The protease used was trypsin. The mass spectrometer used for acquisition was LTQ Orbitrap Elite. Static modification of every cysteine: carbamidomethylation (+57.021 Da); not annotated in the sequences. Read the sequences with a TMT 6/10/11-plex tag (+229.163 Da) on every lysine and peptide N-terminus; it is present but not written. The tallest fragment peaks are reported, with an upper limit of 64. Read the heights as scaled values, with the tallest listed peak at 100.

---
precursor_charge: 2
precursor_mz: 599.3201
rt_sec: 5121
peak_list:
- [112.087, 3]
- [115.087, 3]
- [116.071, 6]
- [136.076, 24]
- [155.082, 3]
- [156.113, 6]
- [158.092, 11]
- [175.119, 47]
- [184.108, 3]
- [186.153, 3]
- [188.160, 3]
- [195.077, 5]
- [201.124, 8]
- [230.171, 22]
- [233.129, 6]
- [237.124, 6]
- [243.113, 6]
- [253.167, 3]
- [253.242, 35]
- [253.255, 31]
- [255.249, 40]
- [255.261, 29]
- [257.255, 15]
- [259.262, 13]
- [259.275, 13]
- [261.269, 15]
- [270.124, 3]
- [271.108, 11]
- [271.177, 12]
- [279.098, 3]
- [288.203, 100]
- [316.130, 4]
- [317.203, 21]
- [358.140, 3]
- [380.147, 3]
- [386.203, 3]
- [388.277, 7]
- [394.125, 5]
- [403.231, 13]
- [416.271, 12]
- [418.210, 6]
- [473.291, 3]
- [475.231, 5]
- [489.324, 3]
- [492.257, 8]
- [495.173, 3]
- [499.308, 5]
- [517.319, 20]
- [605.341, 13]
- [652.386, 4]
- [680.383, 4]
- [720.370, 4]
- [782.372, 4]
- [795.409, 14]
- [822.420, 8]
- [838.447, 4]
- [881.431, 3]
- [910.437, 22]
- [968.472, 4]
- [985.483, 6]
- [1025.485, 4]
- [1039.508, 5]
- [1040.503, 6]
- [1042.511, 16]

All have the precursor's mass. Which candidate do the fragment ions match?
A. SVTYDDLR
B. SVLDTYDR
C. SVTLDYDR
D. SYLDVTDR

SVTYDDLR, candidate A.

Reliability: 99%
Interpreted peaks: 175.119 y1+, 288.203 y2+, 403.231 y3+, 782.372 y6+, 881.431 y7+, 317.203 b1+, 416.271 b2+, 517.319 b3+, 680.383 b4+, 795.409 b5+, 910.437 b6+, 158.092 y1-NH3+, 271.177 y2-NH3+, 386.203 y3-NH3+, 499.308 b3-H2O+, 388.277 a2+, 489.324 a3+, 652.386 a4+, 201.124 internal VT, 279.098 internal YD, 380.147 internal TYD, 394.125 internal YDD, 495.173 internal TYDD, 112.087 imm(R-NH3), 136.076 imm(Y), 230.171 whole tag